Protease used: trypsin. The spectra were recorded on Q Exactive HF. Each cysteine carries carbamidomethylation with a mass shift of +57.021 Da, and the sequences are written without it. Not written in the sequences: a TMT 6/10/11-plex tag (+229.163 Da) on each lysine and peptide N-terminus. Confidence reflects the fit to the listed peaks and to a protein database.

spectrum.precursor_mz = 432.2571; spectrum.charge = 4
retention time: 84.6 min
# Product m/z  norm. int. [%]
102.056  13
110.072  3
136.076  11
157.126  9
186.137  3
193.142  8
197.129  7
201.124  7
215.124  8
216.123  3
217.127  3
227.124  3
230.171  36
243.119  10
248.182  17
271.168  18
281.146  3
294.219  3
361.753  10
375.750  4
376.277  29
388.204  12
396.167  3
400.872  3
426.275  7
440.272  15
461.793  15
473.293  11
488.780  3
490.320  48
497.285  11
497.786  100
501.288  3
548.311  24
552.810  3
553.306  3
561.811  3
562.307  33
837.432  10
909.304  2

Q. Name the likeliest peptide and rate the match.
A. KYEDEINK
Reliability: 99%
Next best: none close

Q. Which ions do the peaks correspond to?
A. imm. E = 102.056, imm. Y = 136.076, intact tag = 230.171, b1++ = 294.219, b2++ = 375.750, y1 = 376.277, b3++ = 440.272, y2-NH3 = 473.293, b4-H2O++ = 488.780, y2 = 490.320, b4++ = 497.786, b5-H2O++ = 553.306, b5++ = 562.307